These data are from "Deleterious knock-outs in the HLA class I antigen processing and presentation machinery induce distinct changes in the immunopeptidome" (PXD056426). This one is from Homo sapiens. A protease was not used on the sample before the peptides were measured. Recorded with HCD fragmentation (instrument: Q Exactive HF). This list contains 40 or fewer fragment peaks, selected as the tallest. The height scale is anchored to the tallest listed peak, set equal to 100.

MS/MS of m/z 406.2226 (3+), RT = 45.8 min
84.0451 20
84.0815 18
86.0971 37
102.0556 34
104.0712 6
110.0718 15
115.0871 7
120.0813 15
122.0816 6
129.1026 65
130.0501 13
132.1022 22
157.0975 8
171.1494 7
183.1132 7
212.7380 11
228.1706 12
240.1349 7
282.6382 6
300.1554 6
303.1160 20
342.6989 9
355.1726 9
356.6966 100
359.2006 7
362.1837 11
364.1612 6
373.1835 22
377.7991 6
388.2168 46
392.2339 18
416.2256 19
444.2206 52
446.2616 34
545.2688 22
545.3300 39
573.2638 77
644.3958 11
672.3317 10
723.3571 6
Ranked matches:
  RESAEVVKEGL - 99%
PTMs: none
Elemental formula: C51H89N15O19
Error: +0.0 ppm
Species: Homo sapiens
Fragment assignments:
84.0451 20 imm. E-H2O
84.0815 18 imm. K-NH3
86.0971 37 imm. L/I
102.0556 34 imm. E
104.0712 6 ?
110.0718 15 ?
115.0871 7 ?
120.0813 15 ?
122.0816 6 ?
129.1026 65 ?
130.0501 13 ?
132.1022 22 y1
157.0975 8 ?
171.1494 7 ?
183.1132 7 ?
212.7380 11 ?
228.1706 12 ?
240.1349 7 ?
282.6382 6 ?
300.1554 6 y3-H2O
303.1160 20 ?
342.6989 9 ?
355.1726 9 b3-H2O
356.6966 100 ?
359.2006 7 ?
362.1837 11 ?
364.1612 6 ?
373.1835 22 b3
377.7991 6 ?
388.2168 46 ?
392.2339 18 ?
416.2256 19 a4
444.2206 52 b4
446.2616 34 y4
545.2688 22 a5
545.3300 39 y5
573.2638 77 b5
644.3958 11 y6
672.3317 10 b6
723.3571 6 ?